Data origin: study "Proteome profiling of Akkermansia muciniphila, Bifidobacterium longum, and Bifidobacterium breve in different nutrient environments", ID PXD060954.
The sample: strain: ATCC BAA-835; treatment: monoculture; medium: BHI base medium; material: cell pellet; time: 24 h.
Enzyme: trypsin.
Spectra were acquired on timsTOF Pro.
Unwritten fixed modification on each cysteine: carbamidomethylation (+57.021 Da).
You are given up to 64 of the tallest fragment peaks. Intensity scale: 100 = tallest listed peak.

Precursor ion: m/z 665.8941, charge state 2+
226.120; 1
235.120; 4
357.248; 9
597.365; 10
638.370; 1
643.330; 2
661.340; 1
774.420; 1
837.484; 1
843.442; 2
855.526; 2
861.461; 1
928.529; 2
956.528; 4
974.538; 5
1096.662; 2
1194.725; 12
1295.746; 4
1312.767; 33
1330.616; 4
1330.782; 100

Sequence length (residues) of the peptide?
Its length is 12 residues.

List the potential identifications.
HPQLGQISLPLK (very high, 99%)

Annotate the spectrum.
- precursor, 1330.782
- y11^2, 597.365
- y3, 357.248
- b9, 974.538
- b2, 235.120
- b9-H2O, 956.528
- y8, 855.526
- b6-H2O, 643.330
- y10, 1096.662
- b8-H2O, 843.442
- b7, 774.420
- b6, 661.340
- b8, 861.461

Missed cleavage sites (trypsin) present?
There are none.

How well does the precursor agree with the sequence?
Since the calculated m/z is 665.8957, the error works out to -2.4 ppm.

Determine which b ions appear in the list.
b2, b6, b7, b8 and b9.